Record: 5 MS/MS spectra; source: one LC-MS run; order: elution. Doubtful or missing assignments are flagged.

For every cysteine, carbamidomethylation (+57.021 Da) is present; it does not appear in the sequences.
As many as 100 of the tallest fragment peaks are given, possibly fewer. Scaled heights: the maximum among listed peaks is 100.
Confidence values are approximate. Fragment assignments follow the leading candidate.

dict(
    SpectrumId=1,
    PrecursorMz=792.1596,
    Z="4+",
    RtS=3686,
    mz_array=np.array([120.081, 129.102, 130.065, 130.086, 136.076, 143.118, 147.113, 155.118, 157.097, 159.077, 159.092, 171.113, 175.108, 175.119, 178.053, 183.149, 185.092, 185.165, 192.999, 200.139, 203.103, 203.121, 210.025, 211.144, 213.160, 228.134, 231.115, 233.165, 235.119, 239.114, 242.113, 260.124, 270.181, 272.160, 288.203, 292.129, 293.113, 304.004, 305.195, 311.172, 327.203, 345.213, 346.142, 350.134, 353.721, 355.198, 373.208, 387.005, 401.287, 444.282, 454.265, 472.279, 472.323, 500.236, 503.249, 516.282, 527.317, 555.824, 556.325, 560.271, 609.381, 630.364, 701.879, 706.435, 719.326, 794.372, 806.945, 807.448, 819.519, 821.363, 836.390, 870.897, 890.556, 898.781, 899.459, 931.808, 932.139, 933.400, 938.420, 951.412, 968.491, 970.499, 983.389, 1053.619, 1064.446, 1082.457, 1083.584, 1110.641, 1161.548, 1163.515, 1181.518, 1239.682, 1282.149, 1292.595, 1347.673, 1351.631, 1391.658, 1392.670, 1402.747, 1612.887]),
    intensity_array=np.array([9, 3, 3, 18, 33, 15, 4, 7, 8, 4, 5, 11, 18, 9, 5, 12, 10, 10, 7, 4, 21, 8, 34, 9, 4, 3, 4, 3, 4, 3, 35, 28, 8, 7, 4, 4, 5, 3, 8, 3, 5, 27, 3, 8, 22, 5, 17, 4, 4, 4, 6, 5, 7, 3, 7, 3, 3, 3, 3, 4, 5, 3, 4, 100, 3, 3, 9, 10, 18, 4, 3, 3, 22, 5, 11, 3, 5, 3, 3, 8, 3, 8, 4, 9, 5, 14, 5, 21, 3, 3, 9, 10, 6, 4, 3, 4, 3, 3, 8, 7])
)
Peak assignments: {"706.435": "y6", "242.113": "b3-H2O", "136.076": "immonium Y", "260.124": "b3", "345.213": "a4", "890.556": "y8", "353.721": "y6++", "203.103": "b2", "1110.641": "y10", "819.519": "y7", "175.108": "a2", "373.208": "b4", "143.118": "int. GI-CO", "183.149": "int. PI-CO", "171.113": "int. GI", "185.165": "int. IV-CO", "807.448": "y14++ isotope", "185.092": "b2-H2O", "1239.682": "y11", "211.144": "int. PI", "806.945": "y14++", "175.119": "y1", "1053.619": "y9", "350.134": "int. YEG", "203.121": "int. VM-CO", "1402.747": "y12", "270.181": "int. GIV", "305.195": "y5++", "157.097": "int. GV", "503.249": "int. PIYE", "472.323": "y4", "1612.887": "y14", "272.160": "int. TGI", "1282.149": "y24++", "454.265": "b5-H2O", "472.279": "b5", "293.113": "int. YE", "932.139": "y26+++ isotope", "609.381": "y5", "355.198": "b4-H2O", "213.160": "int. IV", "701.879": "y12++", "235.119": "int. PH", "231.115": "int. VM", "288.203": "y2", "292.129": "int. GYA", "560.271": "int. PIYEG", "444.282": "a5", "159.077": "int. TG", "401.287": "y3", "129.102": "int. GV-CO", "527.317": "y9++", "556.325": "y10++ isotope", "555.824": "y10++", "239.114": "int. TH", "931.808": "y26+++"}
Peptide candidates:
1) TTGIVMD[Dehydrated]SGDGVTHTVPIYEGYALPHAILR - 0.25
2) TTGIVMDSGD[Dehydrated]GVTHTVPIYEGYALPHAILR - 0.25
3) TTGIVMDSGDGVTHT[Dehydrated]VPIYEGYALPHAILR - 0.15
4) TTGIVMDSGDGVT[Dehydrated]HTVPIYEGYALPHAILR - 0.15
Too few site-determining ions to place the modification firmly.

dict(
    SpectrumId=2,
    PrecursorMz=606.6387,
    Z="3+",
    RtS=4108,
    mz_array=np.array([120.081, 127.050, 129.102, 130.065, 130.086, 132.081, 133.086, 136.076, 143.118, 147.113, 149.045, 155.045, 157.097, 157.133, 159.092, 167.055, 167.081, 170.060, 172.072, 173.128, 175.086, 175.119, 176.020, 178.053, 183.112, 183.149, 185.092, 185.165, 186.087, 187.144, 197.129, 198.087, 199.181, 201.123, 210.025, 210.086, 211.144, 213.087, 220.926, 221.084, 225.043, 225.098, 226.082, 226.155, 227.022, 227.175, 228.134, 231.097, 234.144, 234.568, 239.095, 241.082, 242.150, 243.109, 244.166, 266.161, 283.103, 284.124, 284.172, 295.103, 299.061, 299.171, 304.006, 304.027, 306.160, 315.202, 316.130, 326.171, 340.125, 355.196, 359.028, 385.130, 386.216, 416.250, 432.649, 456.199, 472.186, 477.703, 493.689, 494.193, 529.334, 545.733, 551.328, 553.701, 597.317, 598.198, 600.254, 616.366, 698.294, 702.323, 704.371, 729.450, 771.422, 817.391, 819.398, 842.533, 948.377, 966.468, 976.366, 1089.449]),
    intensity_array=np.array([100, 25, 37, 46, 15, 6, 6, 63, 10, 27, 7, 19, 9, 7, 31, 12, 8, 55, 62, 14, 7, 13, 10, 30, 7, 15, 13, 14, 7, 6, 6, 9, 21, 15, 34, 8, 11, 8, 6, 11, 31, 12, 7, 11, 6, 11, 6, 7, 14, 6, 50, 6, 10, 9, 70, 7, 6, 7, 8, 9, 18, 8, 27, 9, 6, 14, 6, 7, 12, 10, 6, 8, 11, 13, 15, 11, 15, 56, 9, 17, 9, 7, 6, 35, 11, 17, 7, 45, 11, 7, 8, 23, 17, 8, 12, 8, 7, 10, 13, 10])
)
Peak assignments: {"244.166": "y2", "172.072": "b2", "616.366": "y6", "129.102": "y1-H2O", "147.113": "y1", "729.450": "y7", "155.045": "b2-NH3", "130.086": "y1-NH3", "315.202": "y3", "416.250": "y4", "976.366": "b10", "225.098": "b3-H2O", "340.125": "b5-NH3", "226.155": "y2-H2O", "1089.449": "b11", "243.109": "b3", "529.334": "y5", "299.171": "int. GIQ", "842.533": "y8", "186.087": "int. AGG", "226.082": "b3-NH3", "948.377": "a10", "283.103": "b4-NH3", "228.134": "int. GGI"}
Peptide candidates:
1) GNAGGIQPDLLISLTAPK + an iron(III) ion in place of three protons (+52.911 Da) (site open) - 0.90
From protein: NAD(P)H-hydrate epimerase (NAXE, Q8NCW5)

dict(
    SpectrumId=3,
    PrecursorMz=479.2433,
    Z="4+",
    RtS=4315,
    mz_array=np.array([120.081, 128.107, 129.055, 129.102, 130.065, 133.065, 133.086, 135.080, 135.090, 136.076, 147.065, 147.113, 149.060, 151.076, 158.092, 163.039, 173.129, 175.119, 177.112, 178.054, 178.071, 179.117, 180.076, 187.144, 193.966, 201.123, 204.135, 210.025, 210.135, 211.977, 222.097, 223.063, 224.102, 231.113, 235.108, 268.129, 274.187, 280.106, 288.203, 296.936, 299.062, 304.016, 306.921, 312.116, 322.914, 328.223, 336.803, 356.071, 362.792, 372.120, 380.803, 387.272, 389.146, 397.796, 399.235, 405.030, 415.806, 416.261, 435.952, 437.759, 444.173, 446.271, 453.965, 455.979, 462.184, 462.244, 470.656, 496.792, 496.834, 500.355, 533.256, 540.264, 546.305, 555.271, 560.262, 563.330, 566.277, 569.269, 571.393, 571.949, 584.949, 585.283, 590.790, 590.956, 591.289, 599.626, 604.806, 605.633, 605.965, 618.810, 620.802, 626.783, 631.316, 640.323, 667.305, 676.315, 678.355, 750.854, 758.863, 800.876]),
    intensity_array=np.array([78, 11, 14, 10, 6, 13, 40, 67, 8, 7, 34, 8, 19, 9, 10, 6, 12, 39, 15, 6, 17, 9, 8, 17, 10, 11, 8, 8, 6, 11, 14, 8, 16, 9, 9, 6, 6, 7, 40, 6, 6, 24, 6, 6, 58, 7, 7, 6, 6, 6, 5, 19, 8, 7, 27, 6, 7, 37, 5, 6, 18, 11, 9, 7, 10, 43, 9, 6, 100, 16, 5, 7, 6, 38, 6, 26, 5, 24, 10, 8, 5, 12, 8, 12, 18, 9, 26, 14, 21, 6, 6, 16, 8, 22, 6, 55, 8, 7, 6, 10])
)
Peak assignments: {"120.081": "immonium F", "288.203": "y2", "175.119": "y1", "416.261": "y3", "399.235": "y3-NH3", "563.330": "y4", "173.129": "a2", "585.283": "y10++", "201.123": "b2", "800.876": "y14++", "158.092": "y1-NH3", "546.305": "y4-NH3", "620.802": "y11++"}
Peptide candidates:
1) VTLTCVAPLSGVDFQLR with a calcium ion in place of two protons (+37.947 Da) (unlocalised) - 0.90
From protein: Alpha-1B-glycoprotein (A1BG, P04217)

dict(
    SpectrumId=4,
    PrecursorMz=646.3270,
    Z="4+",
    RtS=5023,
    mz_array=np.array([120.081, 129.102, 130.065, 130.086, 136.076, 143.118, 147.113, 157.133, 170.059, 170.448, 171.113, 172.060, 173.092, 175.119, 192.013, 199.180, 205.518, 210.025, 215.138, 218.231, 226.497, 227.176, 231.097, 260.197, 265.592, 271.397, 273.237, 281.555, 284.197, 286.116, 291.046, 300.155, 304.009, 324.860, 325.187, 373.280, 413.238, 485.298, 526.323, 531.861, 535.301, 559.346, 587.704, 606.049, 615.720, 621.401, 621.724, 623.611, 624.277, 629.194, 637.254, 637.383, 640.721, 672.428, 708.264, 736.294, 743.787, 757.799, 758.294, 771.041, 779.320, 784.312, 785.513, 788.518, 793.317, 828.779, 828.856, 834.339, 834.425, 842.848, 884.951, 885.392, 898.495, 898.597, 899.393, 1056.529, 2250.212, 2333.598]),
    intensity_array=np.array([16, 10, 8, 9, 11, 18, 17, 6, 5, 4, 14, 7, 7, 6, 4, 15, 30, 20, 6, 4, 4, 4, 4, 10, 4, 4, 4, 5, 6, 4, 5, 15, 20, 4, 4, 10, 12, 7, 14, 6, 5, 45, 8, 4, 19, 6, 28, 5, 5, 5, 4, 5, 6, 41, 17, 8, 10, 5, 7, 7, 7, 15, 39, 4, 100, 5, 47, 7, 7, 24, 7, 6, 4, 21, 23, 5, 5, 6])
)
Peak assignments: {"559.346": "y5", "672.428": "y6", "785.513": "y7", "898.597": "y8", "143.118": "a2", "147.113": "y1", "300.155": "int. IGE", "171.113": "b2", "413.238": "int. IIGE", "373.280": "y3", "129.102": "y1-H2O", "260.197": "y2", "130.086": "y1-NH3", "485.298": "y4-NH3", "834.425": "y16++", "884.951": "y17++", "284.197": "int. IIG", "1056.529": "y20++", "325.187": "b4-H2O"}
Peptide candidates:
1) VATAQDDITGDGTTSNVLIIGELLK and a calcium ion in place of two protons (+37.947 Da), position not fixed by the fragments - 0.40

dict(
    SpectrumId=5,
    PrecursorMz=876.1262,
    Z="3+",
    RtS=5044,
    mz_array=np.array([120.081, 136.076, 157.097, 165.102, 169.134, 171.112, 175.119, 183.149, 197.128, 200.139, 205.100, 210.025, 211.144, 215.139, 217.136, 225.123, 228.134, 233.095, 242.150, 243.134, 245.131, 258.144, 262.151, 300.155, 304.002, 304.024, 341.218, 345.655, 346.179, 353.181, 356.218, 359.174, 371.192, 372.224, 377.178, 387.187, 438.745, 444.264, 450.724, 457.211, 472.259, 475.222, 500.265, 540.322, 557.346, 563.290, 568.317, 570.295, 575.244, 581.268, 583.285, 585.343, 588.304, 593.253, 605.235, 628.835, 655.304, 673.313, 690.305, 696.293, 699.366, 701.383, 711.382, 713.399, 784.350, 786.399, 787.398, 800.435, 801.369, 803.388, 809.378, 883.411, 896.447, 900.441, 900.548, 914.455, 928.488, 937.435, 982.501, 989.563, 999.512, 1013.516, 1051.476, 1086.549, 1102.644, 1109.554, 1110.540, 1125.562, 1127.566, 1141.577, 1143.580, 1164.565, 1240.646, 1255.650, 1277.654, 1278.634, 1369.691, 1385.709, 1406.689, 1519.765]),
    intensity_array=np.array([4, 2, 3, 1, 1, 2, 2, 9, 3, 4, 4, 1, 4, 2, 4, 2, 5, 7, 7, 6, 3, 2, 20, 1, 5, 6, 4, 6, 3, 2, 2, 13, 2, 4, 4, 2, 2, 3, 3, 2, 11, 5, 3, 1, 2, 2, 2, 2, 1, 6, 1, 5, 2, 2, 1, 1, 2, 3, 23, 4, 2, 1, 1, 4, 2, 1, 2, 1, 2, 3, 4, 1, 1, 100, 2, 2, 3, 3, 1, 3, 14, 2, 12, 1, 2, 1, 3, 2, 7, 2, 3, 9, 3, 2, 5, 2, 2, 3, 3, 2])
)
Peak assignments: {"900.441": "y8", "690.305": "y6", "262.151": "y2", "359.174": "b3", "472.259": "b4", "183.149": "int. PL-CO", "1127.566": "y10", "242.150": "int. LQ", "345.655": "y6++", "243.134": "int. LE", "585.343": "b5", "228.134": "int. IN", "377.178": "y3", "341.218": "int. INL", "217.136": "a2", "211.144": "int. PL", "713.399": "b6", "200.139": "int. IN-CO", "444.264": "a4", "1110.540": "y10-NH3", "1143.580": "b12", "245.131": "b2", "1385.709": "b14", "197.128": "int. VP", "450.724": "y8++", "803.388": "y7", "1240.646": "y11", "928.488": "b9", "225.123": "int. LE-H2O", "1125.562": "b12-H2O", "356.218": "int. LEL", "175.119": "y1", "387.187": "int. SGLE", "353.181": "int. ELQ-H2O", "371.192": "int. ELQ", "215.139": "int. LE-CO", "171.112": "int. GL", "258.144": "int. SGL", "557.346": "a5", "568.317": "b5-NH3", "1369.691": "y12", "593.253": "y5", "1109.554": "y10-H2O", "982.501": "b10-NH3", "575.244": "y5-H2O", "169.134": "int. VP-CO", "300.155": "int. GLE", "800.435": "b7", "883.411": "y8-NH3"}
Peptide candidates:
1) MINLLQSGAASGLELQVPLPSEDSR with an M+1 precursor - 0.99
Monoisotopic mass: 2624.3480 Da | From protein: Probable inactive 1-aminocyclopropane-1-carboxylate synthase-like protein 2 (ACCSL, Q4AC99)

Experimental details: Sample origin: Homo sapiens. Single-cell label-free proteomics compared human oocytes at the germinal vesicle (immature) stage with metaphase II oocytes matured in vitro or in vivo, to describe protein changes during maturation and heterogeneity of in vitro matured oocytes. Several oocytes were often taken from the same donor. Single oocytes lysed in RapiGest, reduced with DTT, alkylated with iodoacetamide, digested with trypsin, desalted on StageTips; label-free LC-MS/MS on a Q Exactive HF. Conditions of this sample: material: oocyte (single cell); time: metaphase II; treatment: in vitro maturation. The protease used was trypsin. Acquired on Q Exactive HF with HCD.